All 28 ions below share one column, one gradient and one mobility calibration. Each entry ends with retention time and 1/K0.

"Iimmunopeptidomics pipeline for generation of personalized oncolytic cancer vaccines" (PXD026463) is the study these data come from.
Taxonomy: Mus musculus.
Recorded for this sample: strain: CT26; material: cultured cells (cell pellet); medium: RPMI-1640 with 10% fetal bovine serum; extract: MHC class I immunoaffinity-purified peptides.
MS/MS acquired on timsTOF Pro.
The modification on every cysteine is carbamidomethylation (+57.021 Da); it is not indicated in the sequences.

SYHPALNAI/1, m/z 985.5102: 16.4 min, 1/K0 0.837
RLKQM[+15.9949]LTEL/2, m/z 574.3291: 12.6 min, 1/K0 0.952
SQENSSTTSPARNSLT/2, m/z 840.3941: 10.6 min, 1/K0 1.077
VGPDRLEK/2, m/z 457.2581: 13.3 min, 1/K0 0.797
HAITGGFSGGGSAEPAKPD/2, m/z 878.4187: 12.6 min, 1/K0 1.101
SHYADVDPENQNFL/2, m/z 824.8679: 20.4 min, 1/K0 1.069
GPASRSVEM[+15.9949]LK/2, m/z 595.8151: 12.6 min, 1/K0 0.977
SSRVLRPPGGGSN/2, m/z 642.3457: 9.5 min, 1/K0 0.949
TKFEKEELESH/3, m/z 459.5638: 9.6 min, 1/K0 0.784
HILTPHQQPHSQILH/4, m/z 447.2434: 10.9 min, 1/K0 0.848
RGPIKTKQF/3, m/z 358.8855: 1.3 min, 1/K0 0.724
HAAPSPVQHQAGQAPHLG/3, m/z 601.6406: 10.8 min, 1/K0 0.939
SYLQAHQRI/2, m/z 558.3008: 11.0 min, 1/K0 0.963
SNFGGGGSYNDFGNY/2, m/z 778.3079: 21.3 min, 1/K0 1.019
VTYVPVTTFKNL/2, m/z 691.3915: 23.4 min, 1/K0 0.993
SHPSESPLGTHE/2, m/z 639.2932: 9.5 min, 1/K0 0.975
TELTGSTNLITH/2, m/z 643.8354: 17.2 min, 1/K0 0.960
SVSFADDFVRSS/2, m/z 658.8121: 20.8 min, 1/K0 0.947
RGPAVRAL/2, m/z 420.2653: 9.2 min, 1/K0 0.801
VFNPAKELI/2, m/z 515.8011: 21.8 min, 1/K0 0.898
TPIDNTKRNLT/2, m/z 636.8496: 10.7 min, 1/K0 0.974
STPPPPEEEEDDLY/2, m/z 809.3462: 19.7 min, 1/K0 1.047
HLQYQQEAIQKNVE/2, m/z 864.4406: 12.8 min, 1/K0 1.124
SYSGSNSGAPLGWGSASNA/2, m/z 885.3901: 20.5 min, 1/K0 1.099
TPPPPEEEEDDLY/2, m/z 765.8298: 19.8 min, 1/K0 1.007
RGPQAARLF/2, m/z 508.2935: 12.5 min, 1/K0 0.879
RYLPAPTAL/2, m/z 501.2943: 19.5 min, 1/K0 0.835
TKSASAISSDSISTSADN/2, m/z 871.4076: 13.2 min, 1/K0 1.116